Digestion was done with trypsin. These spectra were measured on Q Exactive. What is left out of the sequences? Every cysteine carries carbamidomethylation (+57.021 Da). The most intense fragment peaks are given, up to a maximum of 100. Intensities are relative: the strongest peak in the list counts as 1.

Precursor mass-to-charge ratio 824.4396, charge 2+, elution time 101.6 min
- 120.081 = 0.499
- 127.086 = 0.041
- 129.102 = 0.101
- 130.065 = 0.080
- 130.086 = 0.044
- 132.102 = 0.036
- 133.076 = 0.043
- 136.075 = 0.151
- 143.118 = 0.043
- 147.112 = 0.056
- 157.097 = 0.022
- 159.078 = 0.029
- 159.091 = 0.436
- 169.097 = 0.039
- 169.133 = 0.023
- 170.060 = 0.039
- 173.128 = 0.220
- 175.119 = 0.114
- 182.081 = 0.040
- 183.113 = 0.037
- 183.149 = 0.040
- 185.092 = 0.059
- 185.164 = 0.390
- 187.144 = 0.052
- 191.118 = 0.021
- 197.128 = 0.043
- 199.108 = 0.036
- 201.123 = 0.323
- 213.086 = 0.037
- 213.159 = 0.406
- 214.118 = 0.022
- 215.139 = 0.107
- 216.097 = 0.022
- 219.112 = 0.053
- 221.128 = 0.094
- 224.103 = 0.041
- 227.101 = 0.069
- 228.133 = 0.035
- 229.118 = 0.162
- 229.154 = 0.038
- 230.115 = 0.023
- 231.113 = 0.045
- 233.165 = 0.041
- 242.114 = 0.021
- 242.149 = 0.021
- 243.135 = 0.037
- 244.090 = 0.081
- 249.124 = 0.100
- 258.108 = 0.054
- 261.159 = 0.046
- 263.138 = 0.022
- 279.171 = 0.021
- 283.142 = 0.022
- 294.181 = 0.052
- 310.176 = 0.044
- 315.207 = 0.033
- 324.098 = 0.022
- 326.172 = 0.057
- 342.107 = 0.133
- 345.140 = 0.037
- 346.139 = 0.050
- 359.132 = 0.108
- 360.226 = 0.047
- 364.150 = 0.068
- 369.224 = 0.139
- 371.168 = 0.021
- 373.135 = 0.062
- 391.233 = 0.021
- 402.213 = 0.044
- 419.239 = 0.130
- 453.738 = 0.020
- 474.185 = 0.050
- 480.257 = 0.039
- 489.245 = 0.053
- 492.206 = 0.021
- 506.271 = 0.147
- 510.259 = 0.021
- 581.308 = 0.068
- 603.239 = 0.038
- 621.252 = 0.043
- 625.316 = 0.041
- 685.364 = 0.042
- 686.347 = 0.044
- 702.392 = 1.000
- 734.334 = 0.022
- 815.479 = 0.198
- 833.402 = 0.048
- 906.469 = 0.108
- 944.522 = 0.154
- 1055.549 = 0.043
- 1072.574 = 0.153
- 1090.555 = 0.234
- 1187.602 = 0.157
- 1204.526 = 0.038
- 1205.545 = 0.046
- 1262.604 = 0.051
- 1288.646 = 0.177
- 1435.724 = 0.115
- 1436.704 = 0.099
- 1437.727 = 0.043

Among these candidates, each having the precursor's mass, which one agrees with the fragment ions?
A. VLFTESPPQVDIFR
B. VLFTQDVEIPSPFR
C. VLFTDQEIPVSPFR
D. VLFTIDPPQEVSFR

Option C, VLFTDQEIPVSPFR.

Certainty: 99%
Peaks accounted for: 175.119 (y1), 419.239 (y3), 506.271 (y4), 702.392 (y6), 815.479 (y7), 944.522 (y8), 1072.574 (y9), 1187.602 (y10), 1288.646 (y11), 1435.724 (y12), 213.159 (b2), 360.226 (b3), 833.402 (b7), 402.213 (y3-NH3), 489.245 (y4-NH3), 685.364 (y6-NH3), 1055.549 (y9-NH3), 686.347 (b6-H2O), 185.164 (a2), 157.097 (SP-CO internal), 169.133 (PV-CO internal), 185.092 (SP internal), 197.128 (PV internal), 215.139 (EI-CO internal), 221.128 (FT-CO internal), 230.115 (QE-CO internal), 231.113 (FT-H2O internal), 233.165 (LF-CO internal), 243.135 (EI internal), 249.124 (FT internal), 258.108 (QE internal), 261.159 (LF internal), 345.140 (TDQ internal), 346.139 (FTD-H2O internal), 364.150 (FTD internal), 373.135 (DQE internal), 474.185 (TDQE internal), 492.206 (FTDQ internal), 120.081 (Imm-F)